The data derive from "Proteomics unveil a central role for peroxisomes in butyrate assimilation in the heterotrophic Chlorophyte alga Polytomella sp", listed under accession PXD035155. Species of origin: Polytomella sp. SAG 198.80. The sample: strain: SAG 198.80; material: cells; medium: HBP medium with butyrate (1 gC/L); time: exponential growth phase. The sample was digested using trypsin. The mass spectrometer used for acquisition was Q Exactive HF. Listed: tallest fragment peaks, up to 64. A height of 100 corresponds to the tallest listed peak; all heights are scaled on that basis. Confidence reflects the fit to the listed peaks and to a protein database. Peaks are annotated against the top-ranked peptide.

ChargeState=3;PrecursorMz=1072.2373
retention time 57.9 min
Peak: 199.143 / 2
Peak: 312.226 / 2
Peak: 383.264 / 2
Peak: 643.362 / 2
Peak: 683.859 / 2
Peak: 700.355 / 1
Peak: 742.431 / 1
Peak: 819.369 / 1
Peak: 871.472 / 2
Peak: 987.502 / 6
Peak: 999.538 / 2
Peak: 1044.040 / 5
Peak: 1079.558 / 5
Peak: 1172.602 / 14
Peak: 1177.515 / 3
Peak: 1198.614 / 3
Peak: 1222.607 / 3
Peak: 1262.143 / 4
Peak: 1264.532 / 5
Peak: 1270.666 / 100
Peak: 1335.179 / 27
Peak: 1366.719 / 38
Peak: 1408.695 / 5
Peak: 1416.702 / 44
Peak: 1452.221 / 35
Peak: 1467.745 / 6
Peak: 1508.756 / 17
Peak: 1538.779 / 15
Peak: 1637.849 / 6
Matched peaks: none
Match: not identified